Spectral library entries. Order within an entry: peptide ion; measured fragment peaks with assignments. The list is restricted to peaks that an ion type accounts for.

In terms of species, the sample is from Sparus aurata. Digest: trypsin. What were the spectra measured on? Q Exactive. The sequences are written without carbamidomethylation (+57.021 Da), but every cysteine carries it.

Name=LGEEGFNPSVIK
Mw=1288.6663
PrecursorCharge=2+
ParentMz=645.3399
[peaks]
    102.055:76% [Imm-E]
    120.081:100% [Imm-F]
    129.102:72% [y1-H2O]
    147.112:51% [y1]
    171.112:86% [b2]
    260.196:41% [y2]
    284.159:57% [PSV internal]
    300.154:67% [b3]
    543.349:98% [y5]
    657.391:56% [y6]
    804.455:63% [y7]
    861.480:96% [y8]
    972.513:51% [y9-H2O]
    1176.585:37% [y11]
ID confidence: high, 99%

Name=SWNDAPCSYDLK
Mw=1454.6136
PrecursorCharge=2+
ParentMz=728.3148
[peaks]
    147.113:16% [y1]
    159.092:30% [Imm-W]
    246.123:96% [a2]
    260.196:18% [y2]
    274.118:80% [b2]
    623.212:50% [PCSYD internal]
    625.322:22% [y5]
    882.398:100% [y7]
    1068.464:22% [y9]
    1182.506:28% [y10]
ID confidence: high, 99%

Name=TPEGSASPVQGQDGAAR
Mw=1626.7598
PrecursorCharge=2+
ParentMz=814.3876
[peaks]
    171.113:17% [a2]
    175.119:8% [y1]
    199.108:22% [b2]
    227.103:17% [PE internal]
    266.113:5% [PEG-H2O internal]
    284.124:12% [PEG internal]
    310.139:7% [b3-H2O]
    328.149:11% [b3]
    367.160:5% [b4-H2O]
    371.156:3% [PEGS internal]
    374.214:32% [y4]
    442.191:4% [PEGSA internal]
    454.193:9% [b5-H2O]
    472.204:7% [b5]
    489.241:7% [y5]
    499.753:5% [y10^2]
    515.247:5% [a6]
    525.230:15% [b6-H2O]
    529.223:6% [PEGSAS internal]
    543.239:6% [b6]
    612.261:12% [b7-H2O]
    630.270:6% [b7]
    674.320:27% [y7]
    763.863:12% [y16^2]
    784.364:4% [y8-H2O]
    785.352:7% [y8-NH3]
    802.378:18% [y8]
    805.380:7% [precursor-H2O^2]
    901.447:6% [y9]
    981.475:5% [y10-NH3]
    998.500:100% [y10]
    1085.533:33% [y11]
    1156.567:20% [y12]
    1243.604:9% [y13]
    1300.617:17% [y14]
    1429.663:11% [y15]
ID confidence: high, 99%

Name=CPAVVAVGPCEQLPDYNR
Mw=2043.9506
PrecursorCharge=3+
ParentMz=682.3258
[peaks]
    157.097:6% [VG internal]
    175.119:7% [y1]
    213.087:8% [PD internal]
    258.090:13% [b2]
    329.127:9% [b3]
    332.656:10% [y5^2]
    339.202:7% [QLP internal]
    428.196:18% [b4]
    452.224:33% [y3]
    527.261:11% [b5]
    567.252:13% [y4]
    598.300:28% [b6]
    664.303:100% [y5]
    697.369:20% [b7]
    754.389:12% [b8]
    777.385:20% [y6]
    905.448:9% [y7]
ID confidence: high, 99%

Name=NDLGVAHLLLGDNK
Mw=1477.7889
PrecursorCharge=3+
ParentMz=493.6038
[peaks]
    110.071:70% [Imm-H]
    129.102:100% [y1-H2O]
    130.086:31% [y1-NH3]
    147.112:40% [y1]
    202.082:33% [a2]
    230.077:37% [b2]
    244.128:17% [y2-NH3]
    261.155:51% [y2]
    322.186:12% [AHL internal]
    326.133:9% [b3-NH3]
    365.192:11% [GVAH internal]
    433.202:21% [y4]
    435.271:10% [AHLL internal]
    546.286:28% [y5]
    568.822:17% [y11^2]
    659.369:28% [y6]
    772.453:16% [y7]
ID confidence: high, 99%